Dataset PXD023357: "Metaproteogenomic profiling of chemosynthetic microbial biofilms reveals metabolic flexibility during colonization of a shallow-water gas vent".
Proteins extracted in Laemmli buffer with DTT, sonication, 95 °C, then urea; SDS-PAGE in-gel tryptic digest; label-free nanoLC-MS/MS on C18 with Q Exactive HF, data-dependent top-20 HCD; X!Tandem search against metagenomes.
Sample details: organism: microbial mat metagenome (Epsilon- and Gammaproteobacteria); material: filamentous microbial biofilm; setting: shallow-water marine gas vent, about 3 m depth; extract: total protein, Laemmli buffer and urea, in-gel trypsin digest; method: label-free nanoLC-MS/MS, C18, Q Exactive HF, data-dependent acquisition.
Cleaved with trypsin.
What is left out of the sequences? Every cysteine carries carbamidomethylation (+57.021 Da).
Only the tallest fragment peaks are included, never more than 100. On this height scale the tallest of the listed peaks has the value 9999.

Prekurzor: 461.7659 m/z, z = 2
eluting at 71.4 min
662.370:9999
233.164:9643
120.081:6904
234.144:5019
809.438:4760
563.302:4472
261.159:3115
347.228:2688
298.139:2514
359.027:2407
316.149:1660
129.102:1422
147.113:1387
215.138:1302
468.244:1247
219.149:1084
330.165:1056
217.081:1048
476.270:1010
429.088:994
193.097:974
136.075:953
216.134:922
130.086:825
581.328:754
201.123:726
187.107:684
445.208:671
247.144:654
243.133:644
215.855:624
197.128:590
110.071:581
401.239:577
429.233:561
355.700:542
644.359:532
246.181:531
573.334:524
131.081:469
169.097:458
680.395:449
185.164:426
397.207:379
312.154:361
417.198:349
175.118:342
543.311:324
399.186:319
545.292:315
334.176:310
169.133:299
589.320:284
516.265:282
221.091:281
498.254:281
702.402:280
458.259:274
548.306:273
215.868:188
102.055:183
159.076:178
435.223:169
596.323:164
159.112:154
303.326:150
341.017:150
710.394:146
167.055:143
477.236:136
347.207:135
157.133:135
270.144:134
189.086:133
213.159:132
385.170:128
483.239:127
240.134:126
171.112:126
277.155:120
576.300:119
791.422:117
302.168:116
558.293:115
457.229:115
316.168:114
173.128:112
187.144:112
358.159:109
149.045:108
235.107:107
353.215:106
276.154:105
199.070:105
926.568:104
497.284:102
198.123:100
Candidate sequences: none found